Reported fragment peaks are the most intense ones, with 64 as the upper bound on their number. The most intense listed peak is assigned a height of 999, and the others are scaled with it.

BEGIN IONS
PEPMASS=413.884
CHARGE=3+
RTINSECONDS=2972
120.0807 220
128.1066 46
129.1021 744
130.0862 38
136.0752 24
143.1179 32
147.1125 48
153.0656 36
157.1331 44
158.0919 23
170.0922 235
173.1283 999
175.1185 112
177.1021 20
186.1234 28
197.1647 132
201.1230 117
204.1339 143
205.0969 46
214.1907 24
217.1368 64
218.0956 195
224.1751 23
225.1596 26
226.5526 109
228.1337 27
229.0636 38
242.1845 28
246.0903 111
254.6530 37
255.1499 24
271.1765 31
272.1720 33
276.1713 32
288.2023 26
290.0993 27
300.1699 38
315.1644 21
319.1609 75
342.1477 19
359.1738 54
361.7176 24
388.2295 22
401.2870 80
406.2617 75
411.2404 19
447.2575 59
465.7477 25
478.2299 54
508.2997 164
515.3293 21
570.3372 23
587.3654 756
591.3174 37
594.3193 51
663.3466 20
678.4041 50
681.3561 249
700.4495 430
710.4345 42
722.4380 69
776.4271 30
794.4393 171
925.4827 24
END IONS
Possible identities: {"SLNMLSFKDGK": "99%"}
Chemical formula: C54H90N14O17S
Monoisotopic mass: 1238.6329 Da
Share of listed intensity explained: 47%
Bond coverage: 9 of 10
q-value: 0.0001
Taxon: Fervidobacterium pennivorans
Residues whose order the peaks leave open: S1-L2
Assignments:
y1 +K: 147.1125
y2 +G: 204.1339
y3 +D: 319.1609
y4 +K: 447.2575
y5 +F: 594.3193
y6 +S: 681.3561
y7 +L: 794.4393
y8 +M: 925.4827
b2 +SL: 201.1230
b3 +N: 315.1644
y1-H2O: 129.1021
y1-NH3: 130.0862
y2-H2O: 186.1234
y6-H2O: 663.3466
y7-H2O: 776.4271
a2: 173.1283
int LNM: 359.1738
int SFKD: 478.2299
imm(F): 120.0807

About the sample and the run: The sample comes from Fervidobacterium pennivorans DSM 9078. Recorded for this sample: strain: DSM 9078; genome: CP003260. Digest: trypsin. MS used: Orbitrap Exploris 480.